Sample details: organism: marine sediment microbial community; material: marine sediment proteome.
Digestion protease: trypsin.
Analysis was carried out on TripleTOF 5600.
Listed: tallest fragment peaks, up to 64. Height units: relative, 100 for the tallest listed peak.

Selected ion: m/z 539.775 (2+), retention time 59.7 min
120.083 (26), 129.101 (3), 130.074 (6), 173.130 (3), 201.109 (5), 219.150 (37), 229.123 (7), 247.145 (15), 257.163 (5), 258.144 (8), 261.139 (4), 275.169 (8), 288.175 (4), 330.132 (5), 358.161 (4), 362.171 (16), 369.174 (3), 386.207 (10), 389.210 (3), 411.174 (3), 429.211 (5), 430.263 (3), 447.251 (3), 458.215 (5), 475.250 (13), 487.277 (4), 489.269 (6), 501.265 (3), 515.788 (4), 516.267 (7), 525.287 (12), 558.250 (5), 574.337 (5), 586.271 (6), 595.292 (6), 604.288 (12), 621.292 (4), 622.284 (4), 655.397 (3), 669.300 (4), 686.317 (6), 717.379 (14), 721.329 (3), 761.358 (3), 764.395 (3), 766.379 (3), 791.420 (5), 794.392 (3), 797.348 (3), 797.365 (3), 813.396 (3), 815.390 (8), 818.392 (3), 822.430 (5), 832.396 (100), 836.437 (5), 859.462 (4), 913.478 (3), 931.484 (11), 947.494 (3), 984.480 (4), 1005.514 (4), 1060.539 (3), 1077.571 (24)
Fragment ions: 275.17 y2; 717.38 y6; 832.40 y7; 931.48 y8; 247.15 b2; 362.17 b3; 475.25 b4; 604.29 b5; 129.10 y1-H2O; 258.14 y2-NH3; 386.21 y3-H2O; 458.22 y4-NH3; 229.12 y4-H2O++; 815.39 y7-NH3; 913.48 y8-H2O; 219.15 a2; 358.16 int. DIE; 120.08 F immonium
Best hit: FVDIEAEQK - weak, 50% or FVDLEAEQK - weak, 50%
Mass alone cannot separate the I and L versions.